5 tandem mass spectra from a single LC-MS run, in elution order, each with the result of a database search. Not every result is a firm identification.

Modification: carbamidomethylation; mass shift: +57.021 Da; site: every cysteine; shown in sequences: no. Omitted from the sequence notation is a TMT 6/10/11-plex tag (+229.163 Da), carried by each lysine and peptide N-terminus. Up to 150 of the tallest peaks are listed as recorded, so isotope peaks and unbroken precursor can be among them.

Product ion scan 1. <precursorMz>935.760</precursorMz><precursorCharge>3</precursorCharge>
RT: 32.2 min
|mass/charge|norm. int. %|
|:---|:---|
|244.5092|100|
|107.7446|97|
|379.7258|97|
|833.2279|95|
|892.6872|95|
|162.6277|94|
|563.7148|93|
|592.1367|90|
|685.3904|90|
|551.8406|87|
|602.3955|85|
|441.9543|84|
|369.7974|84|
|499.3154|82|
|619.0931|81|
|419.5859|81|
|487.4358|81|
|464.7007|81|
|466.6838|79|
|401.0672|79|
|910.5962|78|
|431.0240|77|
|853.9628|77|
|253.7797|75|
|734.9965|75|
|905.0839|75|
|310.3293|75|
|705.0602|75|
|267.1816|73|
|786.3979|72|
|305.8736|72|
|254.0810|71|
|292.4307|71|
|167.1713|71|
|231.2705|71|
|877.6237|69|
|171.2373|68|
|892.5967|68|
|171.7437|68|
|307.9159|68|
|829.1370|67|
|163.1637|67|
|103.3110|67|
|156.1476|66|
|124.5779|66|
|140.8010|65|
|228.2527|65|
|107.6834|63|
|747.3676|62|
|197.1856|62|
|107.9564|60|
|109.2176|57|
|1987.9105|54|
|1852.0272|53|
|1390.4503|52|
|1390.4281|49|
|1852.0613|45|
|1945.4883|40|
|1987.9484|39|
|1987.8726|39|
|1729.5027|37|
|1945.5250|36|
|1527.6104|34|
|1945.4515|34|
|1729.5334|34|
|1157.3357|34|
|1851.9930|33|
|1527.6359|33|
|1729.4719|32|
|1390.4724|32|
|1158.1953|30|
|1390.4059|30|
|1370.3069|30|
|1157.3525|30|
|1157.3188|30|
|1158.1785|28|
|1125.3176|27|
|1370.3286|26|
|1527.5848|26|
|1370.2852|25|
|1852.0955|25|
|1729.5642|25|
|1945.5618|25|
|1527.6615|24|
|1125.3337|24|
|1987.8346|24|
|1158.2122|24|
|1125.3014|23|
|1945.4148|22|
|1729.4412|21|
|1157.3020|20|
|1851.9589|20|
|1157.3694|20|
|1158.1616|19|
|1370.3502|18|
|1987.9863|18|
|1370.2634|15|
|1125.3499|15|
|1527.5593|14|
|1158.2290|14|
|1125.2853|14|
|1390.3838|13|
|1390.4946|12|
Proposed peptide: unknown
Precursor neutral mass: 2804.258 Da

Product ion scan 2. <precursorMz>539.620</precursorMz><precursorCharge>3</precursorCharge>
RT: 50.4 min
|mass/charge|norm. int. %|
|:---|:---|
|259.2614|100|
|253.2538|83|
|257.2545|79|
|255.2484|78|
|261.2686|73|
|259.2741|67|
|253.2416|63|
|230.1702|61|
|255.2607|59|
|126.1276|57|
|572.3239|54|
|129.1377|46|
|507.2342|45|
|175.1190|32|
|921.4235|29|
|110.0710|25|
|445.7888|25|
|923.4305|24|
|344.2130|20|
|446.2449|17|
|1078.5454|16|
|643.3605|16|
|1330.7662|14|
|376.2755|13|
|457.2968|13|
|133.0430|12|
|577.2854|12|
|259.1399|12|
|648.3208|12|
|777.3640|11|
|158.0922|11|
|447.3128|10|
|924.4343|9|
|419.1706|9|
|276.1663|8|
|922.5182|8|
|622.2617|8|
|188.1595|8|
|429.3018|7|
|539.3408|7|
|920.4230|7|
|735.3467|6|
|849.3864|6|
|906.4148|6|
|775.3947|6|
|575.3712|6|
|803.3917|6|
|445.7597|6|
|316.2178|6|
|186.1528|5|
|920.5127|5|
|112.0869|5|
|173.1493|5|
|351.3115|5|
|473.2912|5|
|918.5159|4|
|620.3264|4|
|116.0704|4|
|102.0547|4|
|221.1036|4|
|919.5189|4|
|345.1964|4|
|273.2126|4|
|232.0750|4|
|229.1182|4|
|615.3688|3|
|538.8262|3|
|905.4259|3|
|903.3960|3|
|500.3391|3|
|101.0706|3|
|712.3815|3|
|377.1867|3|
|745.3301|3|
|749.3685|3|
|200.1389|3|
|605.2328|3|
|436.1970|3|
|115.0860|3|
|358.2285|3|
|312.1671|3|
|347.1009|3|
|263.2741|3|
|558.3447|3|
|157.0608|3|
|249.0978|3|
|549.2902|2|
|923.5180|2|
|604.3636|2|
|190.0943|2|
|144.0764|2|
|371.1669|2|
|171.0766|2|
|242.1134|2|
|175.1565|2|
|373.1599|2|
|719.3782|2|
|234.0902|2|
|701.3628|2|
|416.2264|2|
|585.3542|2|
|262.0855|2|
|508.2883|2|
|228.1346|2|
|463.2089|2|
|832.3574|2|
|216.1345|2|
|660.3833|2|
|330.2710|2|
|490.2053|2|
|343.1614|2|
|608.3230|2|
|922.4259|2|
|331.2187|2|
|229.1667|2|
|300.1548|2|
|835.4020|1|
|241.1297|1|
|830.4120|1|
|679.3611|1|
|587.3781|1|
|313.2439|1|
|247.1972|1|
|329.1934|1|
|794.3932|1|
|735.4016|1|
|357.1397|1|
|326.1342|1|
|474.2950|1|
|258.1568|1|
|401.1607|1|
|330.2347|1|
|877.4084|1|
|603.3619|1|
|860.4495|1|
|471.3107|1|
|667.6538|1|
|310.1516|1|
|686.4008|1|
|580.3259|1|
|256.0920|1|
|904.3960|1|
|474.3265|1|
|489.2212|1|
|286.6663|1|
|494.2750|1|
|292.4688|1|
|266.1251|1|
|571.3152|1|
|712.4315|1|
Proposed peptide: TDMAEQHQAK - 0.90
Modified residues: only the fixed ones; Theoretical neutral mass: 1615.8394 Da; Protein: Signal peptide peptidase-like 2B (MGAL_10B067688, A0A8B6H804); Position in protein: 110-119; Precursor neutral mass: 1615.838 Da
Explained peaks: 101.0706 [imm(Q)], 102.0547 [imm(E)], 110.0710 [imm(H)], 126.1276 [reporter], 129.1377 [reporter], 230.1702 [tag ion], 331.2187 [b1], 376.2755 [y1], 429.3018 [y2-H2O], 446.2449 [b2], 447.3128 [y2], 549.2902 [a3], 558.3447 [y3-NH3], 575.3712 [y3], 577.2854 [b3], 620.3264 [a4], 648.3208 [b4], 712.4315 [y4], 749.3685 [a5], 777.3640 [b5], 905.4259 [b6]

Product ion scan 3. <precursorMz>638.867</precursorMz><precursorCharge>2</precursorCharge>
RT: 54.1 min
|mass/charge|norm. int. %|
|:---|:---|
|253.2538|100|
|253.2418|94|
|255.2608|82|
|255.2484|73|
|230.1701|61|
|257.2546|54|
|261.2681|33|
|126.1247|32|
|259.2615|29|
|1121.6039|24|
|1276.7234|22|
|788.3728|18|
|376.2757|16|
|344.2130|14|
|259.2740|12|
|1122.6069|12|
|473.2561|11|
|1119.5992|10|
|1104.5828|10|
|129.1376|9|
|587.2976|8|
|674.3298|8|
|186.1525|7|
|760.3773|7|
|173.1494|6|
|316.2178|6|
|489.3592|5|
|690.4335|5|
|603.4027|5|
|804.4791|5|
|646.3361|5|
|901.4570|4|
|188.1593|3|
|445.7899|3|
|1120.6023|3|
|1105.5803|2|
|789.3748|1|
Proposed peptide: NENSNLK - 0.90
Modified residues: only the fixed ones; Theoretical neutral mass: 1275.7189 Da; Protein: Ribosome-binding protein 1 (MGAL_10B058790, A0A8B6CZE9); Position in protein: 365-371; Precursor neutral mass: 1275.719 Da
Explained peaks: 126.1247 [reporter], 129.1376 [reporter], 230.1701 [tag ion], 316.2178 [a1], 344.2130 [b1], 376.2757 [y1], 473.2561 [b2], 489.3592 [y2], 587.2976 [b3], 603.4027 [y3], 646.3361 [a4], 674.3298 [b4], 690.4335 [y4], 760.3773 [a5], 788.3728 [b5], 789.3748 [b5 iso1], 804.4791 [y5], 901.4570 [b6], 1276.7234 [parent]

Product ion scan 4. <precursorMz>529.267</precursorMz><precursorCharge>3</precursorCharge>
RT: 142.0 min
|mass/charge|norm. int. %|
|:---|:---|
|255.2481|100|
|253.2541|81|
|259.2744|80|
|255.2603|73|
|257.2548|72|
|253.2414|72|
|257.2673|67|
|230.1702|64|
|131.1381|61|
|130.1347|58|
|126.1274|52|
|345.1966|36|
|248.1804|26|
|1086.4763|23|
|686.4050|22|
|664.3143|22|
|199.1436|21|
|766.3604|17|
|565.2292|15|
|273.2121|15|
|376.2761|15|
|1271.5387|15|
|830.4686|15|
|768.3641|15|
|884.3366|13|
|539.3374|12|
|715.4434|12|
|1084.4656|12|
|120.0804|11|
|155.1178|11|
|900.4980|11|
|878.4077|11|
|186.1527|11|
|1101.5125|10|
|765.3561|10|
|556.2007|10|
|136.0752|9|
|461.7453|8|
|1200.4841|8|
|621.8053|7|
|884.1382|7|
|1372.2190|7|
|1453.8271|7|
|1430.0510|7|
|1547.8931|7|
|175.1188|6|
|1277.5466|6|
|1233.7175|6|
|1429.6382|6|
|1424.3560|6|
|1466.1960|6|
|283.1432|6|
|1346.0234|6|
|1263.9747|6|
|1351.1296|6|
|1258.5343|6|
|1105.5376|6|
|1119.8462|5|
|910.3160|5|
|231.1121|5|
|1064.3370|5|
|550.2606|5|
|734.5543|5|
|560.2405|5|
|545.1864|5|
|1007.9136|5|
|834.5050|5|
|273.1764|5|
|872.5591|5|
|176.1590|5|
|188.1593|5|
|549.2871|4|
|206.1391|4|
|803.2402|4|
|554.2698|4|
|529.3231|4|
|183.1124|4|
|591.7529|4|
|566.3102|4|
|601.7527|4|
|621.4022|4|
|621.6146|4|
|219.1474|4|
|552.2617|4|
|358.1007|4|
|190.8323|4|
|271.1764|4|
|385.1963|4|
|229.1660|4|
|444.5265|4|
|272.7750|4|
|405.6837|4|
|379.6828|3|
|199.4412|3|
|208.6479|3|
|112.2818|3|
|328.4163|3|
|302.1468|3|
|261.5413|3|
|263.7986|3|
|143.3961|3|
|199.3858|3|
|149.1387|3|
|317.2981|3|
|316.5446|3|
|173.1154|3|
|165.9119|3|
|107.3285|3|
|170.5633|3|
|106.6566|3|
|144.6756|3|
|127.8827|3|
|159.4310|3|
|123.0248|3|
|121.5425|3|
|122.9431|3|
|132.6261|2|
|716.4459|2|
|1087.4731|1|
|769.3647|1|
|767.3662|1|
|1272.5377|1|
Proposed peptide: no confident match
Precursor neutral mass: 1584.779 Da

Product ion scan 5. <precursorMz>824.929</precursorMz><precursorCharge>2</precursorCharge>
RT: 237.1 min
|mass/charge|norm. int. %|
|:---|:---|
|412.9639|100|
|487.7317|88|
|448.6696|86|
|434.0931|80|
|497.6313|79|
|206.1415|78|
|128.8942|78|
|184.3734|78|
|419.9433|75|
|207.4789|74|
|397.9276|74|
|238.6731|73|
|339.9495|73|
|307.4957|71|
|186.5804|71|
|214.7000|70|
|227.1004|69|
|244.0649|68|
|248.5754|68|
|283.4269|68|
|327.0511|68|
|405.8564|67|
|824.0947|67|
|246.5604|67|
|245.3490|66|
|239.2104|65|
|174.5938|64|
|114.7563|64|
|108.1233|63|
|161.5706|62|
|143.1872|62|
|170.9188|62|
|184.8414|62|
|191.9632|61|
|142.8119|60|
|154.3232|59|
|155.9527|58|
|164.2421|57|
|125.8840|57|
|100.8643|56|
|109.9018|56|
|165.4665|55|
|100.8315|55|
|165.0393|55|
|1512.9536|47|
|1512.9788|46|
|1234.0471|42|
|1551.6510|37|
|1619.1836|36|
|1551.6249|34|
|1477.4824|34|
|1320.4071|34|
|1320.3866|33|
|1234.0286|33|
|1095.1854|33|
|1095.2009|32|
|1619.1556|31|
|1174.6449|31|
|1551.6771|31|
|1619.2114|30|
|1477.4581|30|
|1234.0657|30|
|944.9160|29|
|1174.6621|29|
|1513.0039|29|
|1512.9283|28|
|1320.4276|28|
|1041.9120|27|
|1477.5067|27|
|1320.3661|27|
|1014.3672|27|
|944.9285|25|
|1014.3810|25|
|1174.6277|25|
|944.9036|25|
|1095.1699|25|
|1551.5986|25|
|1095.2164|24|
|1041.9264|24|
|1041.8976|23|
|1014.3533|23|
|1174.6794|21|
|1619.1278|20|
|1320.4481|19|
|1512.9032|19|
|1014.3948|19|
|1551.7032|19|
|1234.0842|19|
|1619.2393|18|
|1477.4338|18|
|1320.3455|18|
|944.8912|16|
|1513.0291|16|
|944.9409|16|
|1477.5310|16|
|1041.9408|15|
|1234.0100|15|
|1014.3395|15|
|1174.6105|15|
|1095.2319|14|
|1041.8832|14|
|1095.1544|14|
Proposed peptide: no confident match
Precursor neutral mass: 1647.843 Da

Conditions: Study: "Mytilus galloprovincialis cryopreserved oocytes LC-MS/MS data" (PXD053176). This one is from Mytilus galloprovincialis. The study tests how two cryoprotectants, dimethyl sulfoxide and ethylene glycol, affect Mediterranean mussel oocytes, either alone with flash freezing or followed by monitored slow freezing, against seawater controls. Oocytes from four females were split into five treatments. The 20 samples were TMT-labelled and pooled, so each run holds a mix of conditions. Recorded for this sample: material: oocytes; multiplexed conditions: seawater control, DMSO 1.5 M, ethylene glycol 1.5 M, each cryoprotectant with flash freezing or monitored slow freezing; fraction: 3. Digest: trypsin. Measured on LTQ Orbitrap Elite.